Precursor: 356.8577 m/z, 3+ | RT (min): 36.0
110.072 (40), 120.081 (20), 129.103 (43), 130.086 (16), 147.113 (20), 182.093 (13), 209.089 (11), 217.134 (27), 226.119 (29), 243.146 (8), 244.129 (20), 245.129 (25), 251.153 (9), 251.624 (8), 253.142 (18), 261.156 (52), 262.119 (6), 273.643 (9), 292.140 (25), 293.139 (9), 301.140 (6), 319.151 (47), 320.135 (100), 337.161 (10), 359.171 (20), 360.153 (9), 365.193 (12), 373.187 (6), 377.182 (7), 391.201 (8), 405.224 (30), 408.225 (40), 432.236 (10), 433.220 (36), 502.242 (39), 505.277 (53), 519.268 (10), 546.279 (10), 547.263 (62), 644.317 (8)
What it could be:
#1 QAHLNPFNK (0.99)
Formula: C48H73N15O13; Theoretical neutral mass: 1067.5512 Da; Share of listed intensity explained: 80%; Backbone bonds with an ion: 5 of 8; Protein match: Differentially expressed in FDCP 8 homolog (DEF8, Q6ZN54); Location: 73-81; Order not fixed by the main ion series: Q1-H3, L4-N5
Identified fragments: 110.072 imm(H), 120.081 imm(F), 129.103 y1-H2O, 130.086 y1-NH3, 147.113 y1, 182.093 b2-H2O, 217.134 internal PF-CO, 243.146 y2-H2O, 244.129 y2-NH3, 245.129 internal PF, 251.153 internal HL, 253.142 y4^2, 261.156 y2, 262.119 internal FN, 273.643 b5-H2O^2, 319.151 b3-H2O, 320.135 b3-NH3, 337.161 b3, 359.171 internal NPF, 365.193 internal HLN, 391.201 y3-NH3, 408.225 y3, 432.236 b4-H2O, 433.220 b4-NH3, 505.277 y4, 546.279 b5-H2O, 547.263 b5-NH3, 644.317 b6-NH3

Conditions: Organism of origin: Homo sapiens. enzyme=trypsin. The peptide ions were fragmented by HCD.